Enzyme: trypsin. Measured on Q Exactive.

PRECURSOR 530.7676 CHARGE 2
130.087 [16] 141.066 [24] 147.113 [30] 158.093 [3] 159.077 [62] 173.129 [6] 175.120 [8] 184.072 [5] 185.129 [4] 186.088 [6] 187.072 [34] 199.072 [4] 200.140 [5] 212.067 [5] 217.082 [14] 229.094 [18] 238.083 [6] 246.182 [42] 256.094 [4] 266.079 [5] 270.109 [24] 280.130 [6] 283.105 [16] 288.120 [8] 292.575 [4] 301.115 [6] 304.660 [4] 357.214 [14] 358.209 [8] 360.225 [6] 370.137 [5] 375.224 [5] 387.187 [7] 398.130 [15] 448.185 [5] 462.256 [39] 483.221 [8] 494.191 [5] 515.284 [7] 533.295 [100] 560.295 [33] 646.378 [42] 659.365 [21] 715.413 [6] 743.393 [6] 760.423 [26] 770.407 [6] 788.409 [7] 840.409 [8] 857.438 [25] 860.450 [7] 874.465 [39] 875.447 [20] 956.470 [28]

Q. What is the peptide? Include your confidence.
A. DANNLASEVK
Confidence: 0.99

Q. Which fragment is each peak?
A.
* 130.087 = y1-NH3
* 147.113 = y1
* 158.093 = internal AN-CO
* 159.077 = a2
* 185.129 = internal LA
* 186.088 = internal AN
* 187.072 = b2
* 199.072 = internal SE-H2O
* 217.082 = internal SE
* 229.094 = internal NN
* 246.182 = y2
* 270.109 = internal ASE-H2O
* 283.105 = b3-H2O
* 288.120 = internal ASE
* 301.115 = b3
* 357.214 = y3-H2O
* 375.224 = y3
* 387.187 = internal ASEV
* 398.130 = b4-NH3
* 462.256 = y4
* 515.284 = y5-H2O
* 533.295 = y5
* 646.378 = y6
* 743.393 = y7-NH3
* 760.423 = y7
* 857.438 = y8-NH3
* 874.465 = y8

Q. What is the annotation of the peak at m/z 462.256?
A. The signal at m/z 462.256 is annotated y4: the last 4 residues (SEVK), charge 1+.

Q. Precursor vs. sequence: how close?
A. The m/z should be 530.7671 in theory, so the error is +0.9 ppm.